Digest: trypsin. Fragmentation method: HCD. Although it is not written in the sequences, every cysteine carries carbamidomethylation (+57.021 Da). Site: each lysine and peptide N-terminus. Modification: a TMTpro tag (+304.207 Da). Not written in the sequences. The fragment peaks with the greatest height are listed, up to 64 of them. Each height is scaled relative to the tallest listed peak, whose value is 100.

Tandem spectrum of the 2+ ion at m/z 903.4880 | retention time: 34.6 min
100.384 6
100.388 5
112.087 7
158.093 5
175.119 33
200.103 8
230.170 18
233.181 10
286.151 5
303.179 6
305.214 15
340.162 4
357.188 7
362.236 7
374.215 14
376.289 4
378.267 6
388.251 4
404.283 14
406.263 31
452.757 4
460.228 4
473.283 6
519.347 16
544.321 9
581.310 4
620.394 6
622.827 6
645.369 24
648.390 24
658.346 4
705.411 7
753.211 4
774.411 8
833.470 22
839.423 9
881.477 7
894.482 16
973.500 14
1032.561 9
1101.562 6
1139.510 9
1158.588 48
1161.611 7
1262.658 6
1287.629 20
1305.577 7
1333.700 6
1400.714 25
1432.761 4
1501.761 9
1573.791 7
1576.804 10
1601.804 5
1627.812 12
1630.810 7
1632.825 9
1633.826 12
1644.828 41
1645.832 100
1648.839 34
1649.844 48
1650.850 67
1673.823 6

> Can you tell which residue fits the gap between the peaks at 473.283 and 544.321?
Here the gap is 71.038, a match for alanine (A) with its residue mass of 71.037.

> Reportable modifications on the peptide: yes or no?
The answer is no.

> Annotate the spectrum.
y1 = 175.119 | y2 = 303.179 | y3 = 374.215 | y4 = 473.283 | y5 = 544.321 | y6 = 645.369 | y7 = 774.411 | y9 = 973.500 | y10 = 1101.562 | y11 = 1158.588 | y12 = 1287.629 | y13 = 1400.714 | b1 = 406.263 | b2 = 519.347 | b3 = 648.390 | b4 = 705.411 | b5 = 833.470 | b7 = 1032.561 | b8 = 1161.611 | b9 = 1262.658 | b10 = 1333.700 | b11 = 1432.761 | y1-17 = 158.093 | y2-17 = 286.151 | y3-17 = 357.188 | a1 = 378.267 | a3 = 620.394 | prec-18^2 = 894.482 | int QA = 200.103 | Imm-R-17 = 112.087 | intact tag = 305.214

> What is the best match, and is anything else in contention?
TLEGQAQETAVAQR
Certainty: firm, 99%
Other contenders: none

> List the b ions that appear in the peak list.
b1, b2, b3, b4, b5, b7, b8, b9, b10 and b11.

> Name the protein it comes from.
Protein AHNAK2 (AHNAK2, Q8IVF2, Homo sapiens), residues 423 to 436.